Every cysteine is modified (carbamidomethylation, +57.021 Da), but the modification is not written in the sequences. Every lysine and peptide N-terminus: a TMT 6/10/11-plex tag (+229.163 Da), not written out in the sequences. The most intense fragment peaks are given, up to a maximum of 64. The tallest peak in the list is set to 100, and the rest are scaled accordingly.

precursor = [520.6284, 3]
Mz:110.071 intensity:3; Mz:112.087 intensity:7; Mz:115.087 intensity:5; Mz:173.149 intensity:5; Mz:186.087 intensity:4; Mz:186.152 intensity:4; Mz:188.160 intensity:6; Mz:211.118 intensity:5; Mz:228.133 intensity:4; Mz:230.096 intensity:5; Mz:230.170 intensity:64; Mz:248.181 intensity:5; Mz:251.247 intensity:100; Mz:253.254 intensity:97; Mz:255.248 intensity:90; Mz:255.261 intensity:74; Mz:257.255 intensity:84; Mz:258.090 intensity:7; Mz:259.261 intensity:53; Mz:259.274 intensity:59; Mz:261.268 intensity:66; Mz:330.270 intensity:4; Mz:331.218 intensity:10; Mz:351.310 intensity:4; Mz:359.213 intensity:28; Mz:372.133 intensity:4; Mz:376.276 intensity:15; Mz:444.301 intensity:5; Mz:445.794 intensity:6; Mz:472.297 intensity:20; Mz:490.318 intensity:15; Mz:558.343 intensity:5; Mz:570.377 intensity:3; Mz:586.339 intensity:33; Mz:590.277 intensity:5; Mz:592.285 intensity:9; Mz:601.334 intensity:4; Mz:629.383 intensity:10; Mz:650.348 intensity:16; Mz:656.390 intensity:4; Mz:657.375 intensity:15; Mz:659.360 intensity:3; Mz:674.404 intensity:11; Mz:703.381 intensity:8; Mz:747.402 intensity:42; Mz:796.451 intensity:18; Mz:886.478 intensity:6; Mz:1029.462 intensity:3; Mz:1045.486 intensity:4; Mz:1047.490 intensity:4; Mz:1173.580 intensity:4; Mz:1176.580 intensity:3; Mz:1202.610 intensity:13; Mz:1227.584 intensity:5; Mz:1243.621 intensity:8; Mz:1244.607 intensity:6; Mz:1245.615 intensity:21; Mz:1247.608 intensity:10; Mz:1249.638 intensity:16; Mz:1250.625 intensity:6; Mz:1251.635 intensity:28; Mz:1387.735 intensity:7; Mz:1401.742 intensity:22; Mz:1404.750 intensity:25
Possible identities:
1. EINARPCNK	99%
Modified residues: only the fixed ones; Chemical formula: C60[13C]8H116N18[15N]2O19S; Calculated mass: 1558.8655 Da; Precursor mass error: -1.4 ppm; Matched intensity: 25%; Protein: RRM domain-containing protein (MGAL_10B057599, A0A8B6C968); Residues: 84-92
Ions assigned: Imm-R-NH3 at 112.087 | cleaved tag at 230.170 | a1 at 331.218 | b1 at 359.213 | y1 at 376.276 | a2 at 444.301 | b2 at 472.297 | y2 at 490.318 | a3 at 558.343 | b3 at 586.339 | y8^2+ at 601.334 | a4 at 629.383 | y3 at 650.348 | b4 at 657.375 | y4 at 747.402 | b5-NH3 at 796.451 | y5-NH3 at 886.478

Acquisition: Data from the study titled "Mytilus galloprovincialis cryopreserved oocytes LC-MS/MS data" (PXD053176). The sample was prepared from Mytilus galloprovincialis. Digestion of the proteins employed trypsin. Spectra from LTQ Orbitrap Elite.